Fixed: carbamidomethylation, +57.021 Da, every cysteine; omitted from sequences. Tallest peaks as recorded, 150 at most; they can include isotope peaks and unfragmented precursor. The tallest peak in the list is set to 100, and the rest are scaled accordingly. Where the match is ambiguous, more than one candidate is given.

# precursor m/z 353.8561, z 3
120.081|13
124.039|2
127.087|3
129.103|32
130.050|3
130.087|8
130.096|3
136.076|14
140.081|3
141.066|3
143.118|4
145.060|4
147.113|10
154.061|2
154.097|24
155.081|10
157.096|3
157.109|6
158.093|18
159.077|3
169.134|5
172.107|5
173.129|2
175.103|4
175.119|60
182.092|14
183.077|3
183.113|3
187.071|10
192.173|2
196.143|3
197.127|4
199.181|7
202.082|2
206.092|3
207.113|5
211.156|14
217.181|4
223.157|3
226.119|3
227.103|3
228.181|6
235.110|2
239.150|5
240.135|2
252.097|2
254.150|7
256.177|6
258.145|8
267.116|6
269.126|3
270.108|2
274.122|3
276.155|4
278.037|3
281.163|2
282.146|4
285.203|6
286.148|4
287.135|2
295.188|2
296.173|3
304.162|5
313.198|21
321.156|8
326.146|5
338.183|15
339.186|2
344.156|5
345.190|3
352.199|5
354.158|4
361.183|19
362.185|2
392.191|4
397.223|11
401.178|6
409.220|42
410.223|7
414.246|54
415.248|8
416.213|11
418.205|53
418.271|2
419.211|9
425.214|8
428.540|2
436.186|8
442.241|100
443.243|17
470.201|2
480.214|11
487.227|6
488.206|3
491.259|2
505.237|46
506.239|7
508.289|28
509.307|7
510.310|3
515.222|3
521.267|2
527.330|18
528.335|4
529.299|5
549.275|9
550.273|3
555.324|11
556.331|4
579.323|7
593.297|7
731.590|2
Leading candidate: RVGELSGGER
Estimated confidence: very strong
Other contenders: none
Formula: C42H74N16O16
Calculated monoisotopic mass: 1058.5469 Da
Cleavages seen: 8 of 9
From protein: Energy-dependent translational throttle protein EttA (ettA, B4EY48)
Measured neutral mass: 1058.546 Da
Order taken from the database: R1-V2
Explained peaks: b2-NH3++ at 120.081, internal VG-CO at 129.103, internal SG at 145.060, internal VG at 157.096, y1-H2O at 157.109, y1-NH3 at 158.093, internal GE-CO at 159.077, y1 at 175.119, internal GE at 187.071, internal SGG at 202.082, a2 at 228.181, b2-NH3 at 239.150, internal LSG-H2O at 240.135, b2 at 256.177, internal LSG at 258.145, a3 at 285.203, y2-H2O at 286.148, y2-NH3 at 287.135, b3-H2O at 295.188, b3-NH3 at 296.173, y2 at 304.162, b3 at 313.198, y3-NH3 at 344.156, y3 at 361.183, y3 13C at 362.185, y4-NH3 at 401.178, a4 at 414.246, a4 13C at 415.248, y4 at 418.205, y4 13C at 419.211, b4-NH3 at 425.214, b4 at 442.241, b4 13C at 443.243, y5-H2O at 487.227, y5-NH3 at 488.206, y5 at 505.237, y5 13C at 506.239, a5 at 527.330, a5 13C at 528.335, b5 at 555.324, b5 13C at 556.331

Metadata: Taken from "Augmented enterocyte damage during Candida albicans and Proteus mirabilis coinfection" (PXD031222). Species in the dataset: Candida albicans and Proteus mirabilis HI4320. The sample: strain: HI4320; medium: KBM cell culture medium; treatment: none (unconditioned medium); time: 5 h. Digestion was done with trypsin. Instrument for these spectra: Q Exactive HF.